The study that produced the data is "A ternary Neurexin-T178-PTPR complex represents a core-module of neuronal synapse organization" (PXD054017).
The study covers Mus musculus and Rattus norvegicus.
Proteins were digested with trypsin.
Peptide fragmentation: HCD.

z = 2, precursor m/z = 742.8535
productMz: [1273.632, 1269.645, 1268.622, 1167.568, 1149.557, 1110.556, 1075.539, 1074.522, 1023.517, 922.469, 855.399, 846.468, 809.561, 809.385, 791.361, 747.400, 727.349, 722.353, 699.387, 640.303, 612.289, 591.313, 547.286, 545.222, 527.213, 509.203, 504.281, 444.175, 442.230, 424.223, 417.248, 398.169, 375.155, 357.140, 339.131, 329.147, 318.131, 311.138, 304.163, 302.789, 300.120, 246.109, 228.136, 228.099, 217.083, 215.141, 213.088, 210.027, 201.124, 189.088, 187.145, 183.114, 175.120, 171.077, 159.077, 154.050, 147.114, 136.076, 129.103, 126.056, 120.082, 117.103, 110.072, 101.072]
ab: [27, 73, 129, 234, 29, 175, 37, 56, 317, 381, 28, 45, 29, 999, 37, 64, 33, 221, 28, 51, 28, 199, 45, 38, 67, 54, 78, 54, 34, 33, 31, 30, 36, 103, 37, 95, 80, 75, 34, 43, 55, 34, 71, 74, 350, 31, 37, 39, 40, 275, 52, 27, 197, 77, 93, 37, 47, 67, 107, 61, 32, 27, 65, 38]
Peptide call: SETGSTISMSSLER - 99%
PTMs: none
Bond coverage: 12 of 13
Observed mass: 1483.692 Da
Marked peaks:
- internal-TG, 159.077
- y1, 175.120
- internal-IS-H2O, 183.114
- internal-TI-CO, 187.145
- a2, 189.088
- internal-IS, 201.124
- internal-TI, 215.141
- b2, 217.083
- internal-TGS-H2O, 228.099
- internal-TGS, 246.109
- b3-H2O, 300.120
- y2, 304.163
- b3, 318.131
- b4-H2O, 357.140
- b4, 375.155
- y3, 417.248
- b5-H2O, 444.175
- y4, 504.281
- b6-H2O, 545.222
- y5, 591.313
- y6, 722.353
- y7, 809.385
- y8, 922.469
- y9, 1023.517
- y10, 1110.556
- y11-H2O, 1149.557
- y11, 1167.568
- y12, 1268.622